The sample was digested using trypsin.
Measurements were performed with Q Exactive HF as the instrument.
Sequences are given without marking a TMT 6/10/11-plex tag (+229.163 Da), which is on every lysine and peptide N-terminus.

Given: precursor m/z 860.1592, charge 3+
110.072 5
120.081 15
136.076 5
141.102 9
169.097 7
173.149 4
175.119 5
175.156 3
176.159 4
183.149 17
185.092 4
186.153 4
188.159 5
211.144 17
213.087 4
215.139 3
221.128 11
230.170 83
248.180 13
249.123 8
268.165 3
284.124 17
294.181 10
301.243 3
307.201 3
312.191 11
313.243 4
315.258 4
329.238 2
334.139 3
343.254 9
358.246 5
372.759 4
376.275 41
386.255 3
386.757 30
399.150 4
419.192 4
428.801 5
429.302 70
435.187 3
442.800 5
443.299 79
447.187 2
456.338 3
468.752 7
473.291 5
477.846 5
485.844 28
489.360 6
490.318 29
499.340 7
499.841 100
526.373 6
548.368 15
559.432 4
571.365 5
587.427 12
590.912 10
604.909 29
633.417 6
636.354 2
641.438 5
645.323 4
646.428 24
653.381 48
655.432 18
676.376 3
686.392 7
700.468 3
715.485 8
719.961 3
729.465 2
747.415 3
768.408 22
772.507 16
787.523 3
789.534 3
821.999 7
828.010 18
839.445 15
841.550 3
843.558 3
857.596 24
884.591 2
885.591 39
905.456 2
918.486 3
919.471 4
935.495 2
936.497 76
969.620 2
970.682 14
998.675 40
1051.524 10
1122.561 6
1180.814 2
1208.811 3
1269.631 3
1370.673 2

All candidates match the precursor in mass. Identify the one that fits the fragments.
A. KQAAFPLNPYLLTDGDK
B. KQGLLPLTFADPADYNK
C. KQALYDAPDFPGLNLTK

Answer: B
How many b and y ions match? 4 for A, 25 for B and 4 for C.

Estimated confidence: confident
Interpreted peaks:
120.081	imm F
136.076	imm Y
141.102	internal-PA-CO
169.097	internal-PA
183.149	internal-LP-CO
185.092	internal-DP-CO
211.144	internal-LP
213.087	internal-DP
215.139	internal-LT
221.128	internal-TF-CO
230.170	cleaved tag
249.123	internal-TF
284.124	internal-ADP
294.181	internal-PLT-H2O
312.191	internal-PLT
334.139	internal-FAD
358.246	b2^2
376.275	y1
386.757	b3^2
399.150	internal-DPAD
435.187	internal-TFAD
443.299	b4^2
447.187	internal-PADY
468.752	y6^2
473.291	y2-NH3
490.318	y2
499.841	b5^2
548.368	b6^2
559.432	a1
587.427	b1
604.909	b7^2
636.354	y3-NH3
645.323	internal-PLTFAD
646.428	b8-H2O^2
653.381	y3
655.432	b8^2
715.485	b2
719.961	b9-H2O^2
768.408	y4
772.507	b3
821.999	b11^2
839.445	y5
857.596	a4
885.591	b4
918.486	y6-H2O
919.471	y6-NH3
936.497	y6
970.682	a5
998.675	b5
1051.524	y7
1122.561	y8
1180.814	a7
1208.811	b7
1269.631	y9
1370.673	y10